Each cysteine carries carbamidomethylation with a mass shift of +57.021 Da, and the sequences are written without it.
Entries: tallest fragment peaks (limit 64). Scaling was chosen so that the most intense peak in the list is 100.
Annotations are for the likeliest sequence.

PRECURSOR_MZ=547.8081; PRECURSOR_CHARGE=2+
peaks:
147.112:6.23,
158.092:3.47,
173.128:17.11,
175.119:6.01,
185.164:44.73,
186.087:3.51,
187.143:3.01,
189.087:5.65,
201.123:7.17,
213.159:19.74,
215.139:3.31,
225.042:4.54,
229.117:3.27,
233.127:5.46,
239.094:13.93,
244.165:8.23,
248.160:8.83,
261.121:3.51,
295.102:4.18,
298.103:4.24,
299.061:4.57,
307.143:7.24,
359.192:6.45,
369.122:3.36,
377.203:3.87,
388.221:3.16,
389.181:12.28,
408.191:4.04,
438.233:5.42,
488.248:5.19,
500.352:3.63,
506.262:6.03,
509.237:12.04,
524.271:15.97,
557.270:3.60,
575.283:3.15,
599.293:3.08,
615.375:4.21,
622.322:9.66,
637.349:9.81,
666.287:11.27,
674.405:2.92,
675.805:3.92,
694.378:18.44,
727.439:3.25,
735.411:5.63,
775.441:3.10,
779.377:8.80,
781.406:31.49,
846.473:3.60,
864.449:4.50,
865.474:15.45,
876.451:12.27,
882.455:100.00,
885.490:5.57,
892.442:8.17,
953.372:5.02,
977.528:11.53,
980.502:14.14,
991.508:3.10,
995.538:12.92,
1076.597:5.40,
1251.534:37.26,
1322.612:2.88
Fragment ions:
- y1, 147.112
- a2, 185.164
- int. LT-CO, 187.143
- int. TS, 189.087
- b2, 213.159
- int. LT, 215.139
- y2, 248.160
- y3-H2O, 359.192
- y3, 377.203
- y4-H2O, 506.262
- y4, 524.271
- y5, 637.349
- y6, 694.378
- y7, 781.406
- y8-H2O, 864.449
- y8, 882.455
- y9-H2O, 977.528
- y9, 995.538
Likeliest peptide: VLTSGIFETK
Match probability: 99%
Modified residues: none; Monoisotopic mass: 1093.6019 Da; Precursor error: -0.3 ppm; Matched intensity: 49%; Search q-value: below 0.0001; Protein's organism: Homo sapiens; Neutral mass: 1093.602 Da; Order not fixed by the main ion series: none

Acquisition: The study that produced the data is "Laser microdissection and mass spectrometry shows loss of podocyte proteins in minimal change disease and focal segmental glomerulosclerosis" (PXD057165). The biological material was derived from Homo sapiens. Proteolysis: trypsin. Mass spectrometer used: Q Exactive.